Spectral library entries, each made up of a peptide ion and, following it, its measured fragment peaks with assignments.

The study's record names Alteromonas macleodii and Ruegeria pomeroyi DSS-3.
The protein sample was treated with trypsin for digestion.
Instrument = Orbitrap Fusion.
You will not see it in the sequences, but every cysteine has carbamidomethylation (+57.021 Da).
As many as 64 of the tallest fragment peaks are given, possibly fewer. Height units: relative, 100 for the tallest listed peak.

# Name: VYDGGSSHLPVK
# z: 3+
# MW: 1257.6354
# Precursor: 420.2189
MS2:
m/z 156.077 (18),
m/z 167.081 (68),
m/z 169.133 (17),
m/z 173.056 (19),
m/z 175.119 (40),
m/z 177.102 (33),
m/z 185.056 (7),
m/z 185.092 (23),
m/z 197.129 (12),
m/z 199.181 (14),
m/z 205.097 (11),
m/z 213.099 (16),
m/z 215.085 (11),
m/z 230.077 (11) [int DGG],
m/z 233.094 (38),
m/z 235.119 (18),
m/z 235.144 (79) [a2+],
m/z 243.080 (7),
m/z 246.181 (16) [y2+],
m/z 249.122 (9),
m/z 251.102 (19),
m/z 251.147 (7),
m/z 263.139 (8) [b2+],
m/z 277.118 (12),
m/z 279.097 (15),
m/z 286.151 (9),
m/z 290.640 (15),
m/z 304.161 (65),
m/z 334.677 (9),
m/z 338.182 (14) [int SHL],
m/z 343.234 (82) [y3+],
m/z 398.173 (8),
m/z 412.736 (8) [y8++],
m/z 415.193 (19),
m/z 426.172 (10),
m/z 433.204 (62),
m/z 434.215 (15),
m/z 441.246 (21) [y9++],
m/z 456.319 (20) [y4+],
m/z 482.236 (10),
m/z 484.252 (7),
m/z 498.759 (21) [y10++],
m/z 511.263 (12),
m/z 513.205 (12),
m/z 523.189 (12),
m/z 531.288 (8),
m/z 539.258 (30),
m/z 541.199 (25),
m/z 563.258 (16),
m/z 580.273 (100),
m/z 611.301 (14),
m/z 626.289 (15),
m/z 628.377 (7),
m/z 634.297 (33),
m/z 636.279 (12),
m/z 654.284 (39),
m/z 668.346 (8),
m/z 680.410 (11) [y6+],
m/z 735.379 (7),
m/z 767.440 (8) [y7+],
m/z 824.463 (9) [y8+],
m/z 850.405 (10),
m/z 881.484 (20) [y9+],
m/z 996.512 (16) [y10+]
Reliability: 99%

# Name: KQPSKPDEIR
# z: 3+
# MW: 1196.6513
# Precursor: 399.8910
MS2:
m/z 156.114 (2),
m/z 157.098 (10) [int PS-CO],
m/z 158.093 (2) [y1-NH3+],
m/z 175.120 (24) [y1+],
m/z 180.114 (2),
m/z 181.098 (3),
m/z 185.093 (11) [int PS],
m/z 198.125 (4) [int QP-CO],
m/z 205.098 (11),
m/z 208.109 (8),
m/z 209.092 (2),
m/z 212.141 (3),
m/z 213.086 (2) [int PD],
m/z 216.135 (31) [int SK],
m/z 222.125 (10),
m/z 226.120 (3) [int QP],
m/z 232.140 (2),
m/z 239.151 (14) [b2-H2O+],
m/z 240.134 (20) [b2-NH3+],
m/z 246.142 (2),
m/z 249.098 (3),
m/z 257.161 (3) [b2+],
m/z 271.177 (4) [y2-NH3+],
m/z 288.204 (41) [y2+],
m/z 301.656 (15),
m/z 313.188 (18) [int PSK],
m/z 315.167 (19) [y5++],
m/z 342.130 (9) [int PDE],
m/z 351.191 (3),
m/z 359.194 (11),
m/z 359.238 (4),
m/z 371.204 (3),
m/z 377.159 (3),
m/z 379.212 (10) [y6++],
m/z 394.218 (3) [p-NH3+++],
m/z 394.551 (4) [p-NH3+++ 13C],
m/z 417.247 (20) [y3+],
m/z 424.222 (3) [b4-NH3+],
m/z 446.274 (8),
m/z 471.258 (40) [y8++],
m/z 526.278 (17) [y9-H2O++],
m/z 526.778 (20) [y9-NH3++],
m/z 532.274 (21) [y4+],
m/z 555.328 (5),
m/z 629.327 (100) [y5+],
m/z 757.422 (10) [y6+],
m/z 844.456 (25) [y7+]
Reliability: 99%

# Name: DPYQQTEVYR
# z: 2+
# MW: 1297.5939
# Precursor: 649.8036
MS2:
m/z 157.134 (9),
m/z 158.092 (6) [y1-NH3+],
m/z 159.075 (6),
m/z 169.097 (7),
m/z 171.076 (10),
m/z 171.112 (5),
m/z 175.119 (66) [y1+],
m/z 181.097 (14),
m/z 185.092 (82) [a2+],
m/z 185.165 (12),
m/z 196.060 (25),
m/z 197.127 (9),
m/z 199.107 (6),
m/z 212.101 (7),
m/z 213.087 (94) [b2+],
m/z 226.118 (7),
m/z 226.154 (6),
m/z 231.096 (8) [int TE],
m/z 233.128 (16),
m/z 240.097 (6),
m/z 262.140 (8),
m/z 271.107 (7),
m/z 292.128 (8) [int YQ],
m/z 294.144 (9),
m/z 312.155 (58),
m/z 321.154 (11) [y2-NH3+],
m/z 338.181 (36) [y2+],
m/z 358.137 (8) [b3-H2O+],
m/z 360.199 (7),
m/z 376.149 (29) [b3+],
m/z 393.170 (9),
m/z 409.076 (28),
m/z 411.072 (9),
m/z 411.222 (11),
m/z 437.250 (14) [y3+],
m/z 464.251 (9),
m/z 504.209 (10) [b4+],
m/z 566.291 (32) [y4+],
m/z 569.245 (9),
m/z 631.343 (10),
m/z 646.325 (11),
m/z 667.340 (54) [y5+],
m/z 775.366 (25),
m/z 777.385 (16) [y6-H2O+],
m/z 778.369 (13) [y6-NH3+],
m/z 795.394 (93) [y6+],
m/z 888.441 (57),
m/z 905.446 (14) [y7-H2O+],
m/z 906.433 (70) [y7-NH3+],
m/z 923.453 (100) [y7+],
m/z 987.527 (14),
m/z 1086.515 (53) [y8+]
Reliability: 99%

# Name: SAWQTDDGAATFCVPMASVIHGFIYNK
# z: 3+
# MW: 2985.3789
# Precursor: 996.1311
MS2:
m/z 159.076 (7) [b2+],
m/z 159.091 (100) [Imm-W],
m/z 170.060 (7),
m/z 187.086 (17),
m/z 204.113 (15),
m/z 229.100 (8) [int PM],
m/z 232.112 (6),
m/z 244.092 (9) [int DGA],
m/z 258.123 (5) [int AW],
m/z 261.155 (12) [y2+],
m/z 298.118 (21),
m/z 300.136 (10) [int PMA],
m/z 308.107 (6) [int FC],
m/z 315.145 (30) [int WQ],
m/z 318.146 (9),
m/z 345.156 (17) [b3+],
m/z 362.182 (7),
m/z 389.181 (7),
m/z 409.153 (7) [int TFC],
m/z 424.217 (14) [y3+],
m/z 473.213 (7) [b4+],
m/z 513.196 (6),
m/z 531.212 (6),
m/z 537.302 (8) [y4+],
m/z 571.200 (6),
m/z 627.381 (9),
m/z 736.378 (8),
m/z 738.885 (24) [y13++],
m/z 741.386 (17) [y6+],
m/z 878.449 (20) [y7+],
m/z 940.468 (6),
m/z 942.466 (5),
m/z 991.535 (11) [y8+],
m/z 1053.557 (6),
m/z 1090.604 (6) [y9+],
m/z 1092.538 (5),
m/z 1105.666 (8),
m/z 1106.644 (5),
m/z 1165.092 (12),
m/z 1175.695 (6),
m/z 1176.687 (8),
m/z 1177.659 (15),
m/z 1195.675 (12),
m/z 1216.617 (6),
m/z 1246.718 (6),
m/z 1247.726 (9),
m/z 1248.697 (16),
m/z 1249.675 (9),
m/z 1313.618 (5),
m/z 1330.670 (6),
m/z 1331.664 (7),
m/z 1379.708 (5) [y12+],
m/z 1443.836 (6),
m/z 1444.855 (9),
m/z 1459.764 (10),
m/z 1460.742 (6),
m/z 1476.765 (95) [y13+],
m/z 1500.859 (9),
m/z 1501.872 (10),
m/z 1575.833 (9) [y14+],
m/z 1576.848 (10) [y14+ 13C],
m/z 1735.829 (7),
m/z 1736.860 (11),
m/z 1883.881 (7)
Reliability: 99%